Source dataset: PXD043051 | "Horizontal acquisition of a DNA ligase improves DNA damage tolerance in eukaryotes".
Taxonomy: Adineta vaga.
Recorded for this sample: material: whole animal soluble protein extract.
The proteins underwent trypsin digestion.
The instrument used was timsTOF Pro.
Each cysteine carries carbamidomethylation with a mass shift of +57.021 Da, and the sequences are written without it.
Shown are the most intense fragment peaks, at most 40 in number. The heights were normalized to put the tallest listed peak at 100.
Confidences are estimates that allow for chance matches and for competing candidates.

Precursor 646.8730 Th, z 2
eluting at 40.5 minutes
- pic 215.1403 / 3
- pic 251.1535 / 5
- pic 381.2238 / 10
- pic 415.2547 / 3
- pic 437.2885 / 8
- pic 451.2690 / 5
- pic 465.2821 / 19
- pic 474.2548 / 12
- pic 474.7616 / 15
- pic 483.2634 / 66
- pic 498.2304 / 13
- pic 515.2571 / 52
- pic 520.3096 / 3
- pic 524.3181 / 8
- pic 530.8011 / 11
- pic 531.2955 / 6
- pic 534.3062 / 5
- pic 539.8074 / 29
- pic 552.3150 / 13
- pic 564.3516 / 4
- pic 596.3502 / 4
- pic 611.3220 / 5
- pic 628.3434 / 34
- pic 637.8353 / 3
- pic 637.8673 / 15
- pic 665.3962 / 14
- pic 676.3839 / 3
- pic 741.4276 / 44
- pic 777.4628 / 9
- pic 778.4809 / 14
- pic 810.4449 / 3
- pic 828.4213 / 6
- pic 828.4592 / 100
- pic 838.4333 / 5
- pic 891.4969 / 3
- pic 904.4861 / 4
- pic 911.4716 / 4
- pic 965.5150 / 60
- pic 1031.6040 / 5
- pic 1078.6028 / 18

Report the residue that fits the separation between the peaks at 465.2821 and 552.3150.
Taking the difference yields 87.0329, in agreement with serine (S), residue mass 87.0320.

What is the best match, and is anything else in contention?
TIIHSLLPQDR
Match probability: 99%

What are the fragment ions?
515.2571	y4
628.3434	y5
741.4276	y6
828.4592	y7
965.5150	y8
483.2634	y8²⁺
1078.6028	y9
539.8074	y9²⁺
596.3502	y10²⁺
215.1403	b2
465.2821	b4
552.3150	b5
665.3962	b6
778.4809	b7
498.2304	y4-NH3
611.3220	y5-NH3
810.4449	y7-H2O
474.2548	y8-H2O²⁺
530.8011	y9-H2O²⁺
531.2955	y9-NH3²⁺
534.3062	b5-H2O
437.2885	a4
524.3181	a5
637.8673	p-H2O²⁺
451.2690	int IIHS

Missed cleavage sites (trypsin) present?
No site was missed.

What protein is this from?
VWFA domain-containing protein (EDS130_LOCUS24032, A0A814UL83, Adineta ricciae), residues 389 to 399 (shared; other genes: 2).

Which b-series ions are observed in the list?
b2, b4, b5, b6 and b7.

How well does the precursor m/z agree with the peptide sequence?
Calculated m/z 646.8697 implies an error of +5.1 ppm.